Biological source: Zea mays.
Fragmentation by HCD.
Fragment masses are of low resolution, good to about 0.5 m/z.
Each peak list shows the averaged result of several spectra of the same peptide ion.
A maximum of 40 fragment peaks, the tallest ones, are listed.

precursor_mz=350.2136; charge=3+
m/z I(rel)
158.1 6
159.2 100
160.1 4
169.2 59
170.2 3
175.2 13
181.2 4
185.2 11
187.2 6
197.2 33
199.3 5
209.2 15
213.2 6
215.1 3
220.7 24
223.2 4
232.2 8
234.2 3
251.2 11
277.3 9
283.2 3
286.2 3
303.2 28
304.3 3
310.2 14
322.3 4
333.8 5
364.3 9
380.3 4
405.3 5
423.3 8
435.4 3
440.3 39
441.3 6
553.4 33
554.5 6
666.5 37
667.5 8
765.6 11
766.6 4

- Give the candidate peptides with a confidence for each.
  SVPVLLHAGR (firm)

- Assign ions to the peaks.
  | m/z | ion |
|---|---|
| 175.2 | y1 |
| 232.2 | y2 |
| 303.2 | y3 |
| 440.3 | y4 |
| 220.7 | y4 2+ |
| 553.4 | y5 |
| 277.3 | y5 2+ |
| 185.2 | y5 3+ |
| 666.5 | y6 |
| 333.8 | y6 2+ |
| 765.6 | y7 |
| 187.2 | b2 |
| 158.1 | y1-NH3 |
| 286.2 | y3-NH3 |
| 169.2 | b2-H2O |
| 159.2 | a2 |
| 441.3 | y4 isotope |
| 554.5 | y5 isotope |
| 667.5 | y6 isotope |
| 766.6 | y7 isotope |

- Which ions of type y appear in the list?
  y1, y2, y3, y4, y5, y6 and y7.